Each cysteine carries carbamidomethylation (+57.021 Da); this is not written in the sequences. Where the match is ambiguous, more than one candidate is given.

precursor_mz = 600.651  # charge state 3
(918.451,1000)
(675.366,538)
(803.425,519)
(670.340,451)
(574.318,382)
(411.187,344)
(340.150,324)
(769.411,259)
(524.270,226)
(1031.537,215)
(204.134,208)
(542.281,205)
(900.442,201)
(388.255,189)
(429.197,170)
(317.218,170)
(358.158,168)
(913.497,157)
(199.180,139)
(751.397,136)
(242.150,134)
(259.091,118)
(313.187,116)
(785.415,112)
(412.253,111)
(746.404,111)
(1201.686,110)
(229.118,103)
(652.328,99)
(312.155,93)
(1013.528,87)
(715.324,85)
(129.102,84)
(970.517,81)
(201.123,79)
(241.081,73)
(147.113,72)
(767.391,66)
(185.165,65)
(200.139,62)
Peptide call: EEVALQVIN(deam)GATGEALGK 0.99
Molecular formula: C77H130N20O29
Share of listed intensity explained: 89%
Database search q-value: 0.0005
Protein match: Endothelin-converting enzyme/putative endopeptidase (SAMN05444388_108136, A0A1M5RHI3)
Protein positions: 362-379
Measured neutral mass: 1798.931 Da
Stretches of unproven order: G13-E14
Annotated peaks:
129.102: y1-H2O
147.113: y1
201.123: internal EV-CO
204.134: y2
229.118: internal EV
241.081: b2-H2O
242.150: internal LQ
259.091: b2
313.187: internal ALQ
317.218: y3
340.150: b3-H2O
358.158: b3
388.255: y4
411.187: b4-H2O
412.253: internal VALQ
429.197: b4
524.270: b5-H2O
542.281: b5
574.318: y6
652.328: b6-H2O
670.340: b6
675.366: y7
746.404: y8
751.397: b7-H2O
769.411: b7
785.415: y9-H2O
803.425: y9
900.442: y10-H2O
918.451: y10
1013.528: y11-H2O
1031.537: y11

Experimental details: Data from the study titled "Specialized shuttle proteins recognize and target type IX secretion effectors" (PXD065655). Sample from Flavobacterium johnsoniae. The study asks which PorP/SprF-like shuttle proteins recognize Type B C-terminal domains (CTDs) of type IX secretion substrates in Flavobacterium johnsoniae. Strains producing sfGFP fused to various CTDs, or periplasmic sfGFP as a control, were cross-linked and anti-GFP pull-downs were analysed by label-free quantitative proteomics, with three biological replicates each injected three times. Proteolysis was carried out with trypsin. Acquired on Q Exactive Plus. Peaks come from MaxQuant's processed lists, in which most multiply charged fragments are given as 1+.